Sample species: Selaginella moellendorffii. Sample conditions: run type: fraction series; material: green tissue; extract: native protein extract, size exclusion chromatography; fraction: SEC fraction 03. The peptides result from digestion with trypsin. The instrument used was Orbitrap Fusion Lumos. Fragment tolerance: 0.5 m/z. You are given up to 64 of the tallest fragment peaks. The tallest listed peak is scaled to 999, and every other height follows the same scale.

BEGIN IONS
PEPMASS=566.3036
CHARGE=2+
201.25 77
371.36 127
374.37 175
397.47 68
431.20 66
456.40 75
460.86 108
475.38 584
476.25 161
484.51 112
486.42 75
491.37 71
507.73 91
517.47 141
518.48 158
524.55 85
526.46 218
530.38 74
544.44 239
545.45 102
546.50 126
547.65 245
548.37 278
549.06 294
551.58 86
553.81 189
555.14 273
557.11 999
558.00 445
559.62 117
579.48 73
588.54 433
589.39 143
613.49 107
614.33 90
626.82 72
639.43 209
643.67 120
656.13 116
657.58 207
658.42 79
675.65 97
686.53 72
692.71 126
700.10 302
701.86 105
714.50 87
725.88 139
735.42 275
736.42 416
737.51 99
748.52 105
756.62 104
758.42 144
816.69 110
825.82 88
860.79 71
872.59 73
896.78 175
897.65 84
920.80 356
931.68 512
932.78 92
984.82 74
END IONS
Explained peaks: 374.37 -> y3 +QAR; 475.38 -> y4 +T; 588.54 -> y5 +I; 816.69 -> y7 +DL; 931.68 -> y8 +D; 201.25 -> b2 +SI; 431.20 -> b4 +DD; 544.44 -> b5 +L; 657.58 -> b6 +I; 758.42 -> b7 +T; 526.46 -> b5-H2O; 639.43 -> b6-H2O; 557.11 -> parent-H2O^2; 476.25 -> y4 13C; 545.45 -> b5 13C; 589.39 -> y5 13C; 658.42 -> b6 13C; 932.78 -> y8 13C
Peptide call: SIDDLITQAR
Confidence: 0.99
Mods: none | Formula: C47H82N14O18 | Calculated mass: 1130.5932 Da | Error: -0.4 ppm | Share of listed intensity explained: 41% | Bonds covered: 6 of 9 | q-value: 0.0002 | Protein: dolichyl-diphosphooligosaccharide--protein glycotransferase (STT3B, D8S7P7) | Organism: Selaginella moellendorffii | Order not fixed by the main ion series: S1-I2, Q8-R10